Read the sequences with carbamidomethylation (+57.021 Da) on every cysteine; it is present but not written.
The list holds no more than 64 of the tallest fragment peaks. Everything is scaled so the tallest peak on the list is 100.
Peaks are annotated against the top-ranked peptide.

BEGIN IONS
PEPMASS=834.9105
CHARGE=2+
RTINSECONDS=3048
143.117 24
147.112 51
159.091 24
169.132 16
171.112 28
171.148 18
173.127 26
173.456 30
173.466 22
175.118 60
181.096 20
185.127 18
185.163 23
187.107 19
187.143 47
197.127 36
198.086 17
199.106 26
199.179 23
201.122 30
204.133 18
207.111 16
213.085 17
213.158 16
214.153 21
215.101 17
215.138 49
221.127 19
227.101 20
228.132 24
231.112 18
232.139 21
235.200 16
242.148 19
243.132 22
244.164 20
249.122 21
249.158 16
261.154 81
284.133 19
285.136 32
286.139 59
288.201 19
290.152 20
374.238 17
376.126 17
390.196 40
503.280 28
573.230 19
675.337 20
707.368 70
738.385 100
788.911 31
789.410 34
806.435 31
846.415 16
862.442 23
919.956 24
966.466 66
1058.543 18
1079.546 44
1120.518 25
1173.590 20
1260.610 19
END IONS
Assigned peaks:
  147.112 y1
  204.133 y2
  261.154 y3
  390.196 y4
  503.280 y5
  707.368 y7
  806.435 y8
  966.466 y9
  1079.546 y10
  215.138 b2
  187.107 y2-NH3
  789.410 y8-NH3
  197.127 b2-H2O
  573.230 b5-NH3
  187.143 a2
  376.126 int(NNM(+15.99))
Top hit: ITNNM(+15.99)ICVGFLEGGK
P(correct): 0.99
Modifications: oxidation on M5
Precursor mass error: +3.2 ppm
Explained intensity: 36%
Bonds covered: 10 of 14
Order taken from the database: I1-T2, N3-M5, G9-F10

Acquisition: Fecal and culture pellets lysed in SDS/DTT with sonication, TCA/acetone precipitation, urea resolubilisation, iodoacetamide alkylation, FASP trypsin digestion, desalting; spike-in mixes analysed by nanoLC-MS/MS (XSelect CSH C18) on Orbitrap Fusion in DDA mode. Experimental condition: organism: mouse gut microbiome with Escherichia coli spike-in; material: feces peptides spiked with E. coli peptides; treatment: 13C-labeled E. coli peptide spike-in; dose: 50 atom% 13C. The proteins had been digested by trypsin. Peptides were fragmented with HCD and the spectra were recorded on Orbitrap Fusion.